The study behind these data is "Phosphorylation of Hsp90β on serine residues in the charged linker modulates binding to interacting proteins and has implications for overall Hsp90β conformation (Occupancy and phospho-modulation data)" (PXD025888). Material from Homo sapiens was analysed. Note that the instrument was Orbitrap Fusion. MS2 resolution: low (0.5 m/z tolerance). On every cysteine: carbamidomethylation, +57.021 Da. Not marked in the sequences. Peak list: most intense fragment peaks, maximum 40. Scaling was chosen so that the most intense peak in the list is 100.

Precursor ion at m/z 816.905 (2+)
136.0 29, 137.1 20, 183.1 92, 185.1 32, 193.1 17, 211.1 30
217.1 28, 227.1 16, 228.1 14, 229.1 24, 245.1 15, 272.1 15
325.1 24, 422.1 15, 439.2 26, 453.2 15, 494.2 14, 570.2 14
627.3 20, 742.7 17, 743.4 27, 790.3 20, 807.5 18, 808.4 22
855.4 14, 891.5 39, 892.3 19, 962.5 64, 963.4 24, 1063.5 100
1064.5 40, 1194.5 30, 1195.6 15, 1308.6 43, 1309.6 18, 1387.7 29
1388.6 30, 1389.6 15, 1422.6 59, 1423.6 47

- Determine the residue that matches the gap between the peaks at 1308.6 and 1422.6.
  That is a gap of 114.0, so it matches asparagine (N) (residue mass 114.0).

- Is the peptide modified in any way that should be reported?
  Yes; a heavy SILAC label on R14.

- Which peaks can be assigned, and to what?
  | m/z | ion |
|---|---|
| 136.0 | imm(Y) |
| 183.1 | a_2 |
| 185.1 | y_1 |
| 193.1 | b_2-H2O |
| 211.1 | b_2 |
| 272.1 | y_2 |
| 325.1 | b_3 |
| 422.1 | b_4-NH3 |
| 439.2 | b_4 |
| 570.2 | b_5 |
| 627.3 | y_5 |
| 790.3 | y_6 |
| 891.5 | y_7 |
| 892.3 | y_7 iso1 |
| 962.5 | y_8 |
| 963.4 | y_8 iso1 |
| 1063.5 | y_9 |
| 1064.5 | y_9 iso1 |
| 1194.5 | y_10 |
| 1195.6 | y_10 iso1 |
| 1308.6 | y_11 |
| 1309.6 | y_11 iso1 |
| 1422.6 | y_12 |
| 1423.6 | y_12 iso1 |

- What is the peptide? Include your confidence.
  PINNMTATYNQLSR[Label:13C(6)15N(4)]
ID confidence: 0.99
Other contenders: none found

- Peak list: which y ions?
  y1, y2, y5, y6, y7, y8, y9, y10, y11 and y12.